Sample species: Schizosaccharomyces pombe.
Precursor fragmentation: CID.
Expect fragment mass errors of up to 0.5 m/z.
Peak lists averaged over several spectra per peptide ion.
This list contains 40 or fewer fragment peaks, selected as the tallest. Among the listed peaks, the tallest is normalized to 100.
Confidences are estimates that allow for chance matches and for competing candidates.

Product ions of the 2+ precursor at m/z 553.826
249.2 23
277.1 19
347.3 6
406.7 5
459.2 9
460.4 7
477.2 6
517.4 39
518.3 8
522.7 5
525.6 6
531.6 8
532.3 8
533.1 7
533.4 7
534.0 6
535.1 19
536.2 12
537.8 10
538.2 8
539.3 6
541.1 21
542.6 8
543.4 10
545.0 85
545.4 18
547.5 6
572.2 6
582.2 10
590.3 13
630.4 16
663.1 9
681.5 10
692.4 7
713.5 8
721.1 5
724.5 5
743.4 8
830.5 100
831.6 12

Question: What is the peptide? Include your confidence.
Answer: YLSLIGIAEK
Chance of being right: 99%

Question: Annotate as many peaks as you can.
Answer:
249.2: a2
277.1: b2
347.3: y3
459.2: b4-H2O
477.2: b4
517.4: y5
518.3: y5 13C
545.0: parent-H2O^2
572.2: b5-H2O
590.3: b5
630.4: y6
743.4: y7
830.5: y8

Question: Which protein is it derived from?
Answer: Wings apart-like protein homolog 1 (wpl1, O94364), residues 199 to 208.